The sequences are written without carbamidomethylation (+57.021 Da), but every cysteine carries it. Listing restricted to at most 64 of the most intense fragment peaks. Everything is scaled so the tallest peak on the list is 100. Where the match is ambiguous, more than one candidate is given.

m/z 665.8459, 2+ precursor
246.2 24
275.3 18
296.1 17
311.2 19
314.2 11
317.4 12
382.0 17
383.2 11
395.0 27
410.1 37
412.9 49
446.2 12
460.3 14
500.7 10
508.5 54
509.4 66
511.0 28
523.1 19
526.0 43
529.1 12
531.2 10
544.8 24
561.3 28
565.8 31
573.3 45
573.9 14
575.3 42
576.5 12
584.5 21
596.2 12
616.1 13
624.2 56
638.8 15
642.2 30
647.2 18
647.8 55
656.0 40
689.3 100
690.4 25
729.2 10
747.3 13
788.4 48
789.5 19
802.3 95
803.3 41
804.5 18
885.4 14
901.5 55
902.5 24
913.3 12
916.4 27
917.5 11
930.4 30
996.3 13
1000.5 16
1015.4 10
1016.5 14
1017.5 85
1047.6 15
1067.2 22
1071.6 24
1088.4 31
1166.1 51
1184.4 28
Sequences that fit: {"ELASQIQDEAVK": "firm, 99%"}
Molecular formula: C56H95N15O22
Monoisotopic mass: 1329.6776 Da
Precursor mass error: -0.3 ppm
Share of listed intensity explained: 40%
Neutral mass: 1329.677 Da
Stretches of unproven order: E1-L2, E9-A10
Marked peaks:
246.2 24 y2
275.3 18 ?
296.1 17 b3-H2O
311.2 19 ?
314.2 11 b3
317.4 12 ?
382.0 17 ?
383.2 11 ?
395.0 27 ?
410.1 37 ?
412.9 49 ?
446.2 12 y4
460.3 14 ?
500.7 10 ?
508.5 54 ?
509.4 66 y9(2+)
511.0 28 ?
523.1 19 ?
526.0 43 ?
529.1 12 b5
531.2 10 ?
544.8 24 y10(2+)
561.3 28 y5
565.8 31 ?
573.3 45 ?
573.9 14 ?
575.3 42 ?
576.5 12 ?
584.5 21 ?
596.2 12 ?
616.1 13 ?
624.2 56 b6-H2O
638.8 15 ?
642.2 30 b6
647.2 18 ?
647.8 55 ?
656.0 40 ?
689.3 100 y6
690.4 25 y6+i
729.2 10 ?
747.3 13 ?
788.4 48 ?
789.5 19 ?
802.3 95 y7
803.3 41 y7+i
804.5 18 ?
885.4 14 b8
901.5 55 ?
902.5 24 ?
913.3 12 ?
916.4 27 ?
917.5 11 ?
930.4 30 y8
996.3 13 ?
1000.5 16 ?
1015.4 10 ?
1016.5 14 ?
1017.5 85 y9
1047.6 15 ?
1067.2 22 ?
1071.6 24 ?
1088.4 31 y10
1166.1 51 ?
1184.4 28 b11

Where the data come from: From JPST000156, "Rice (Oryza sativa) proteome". Sample organism: Oryza sativa. Conditions of this sample: material: undifferentiated cultured cells; extract: tryptic digest; fraction: SCX fraction 1. The proteins underwent trypsin digestion. MS used: LTQ Orbitrap. Fragments were measured at unit resolution, so match them within 0.5 m/z.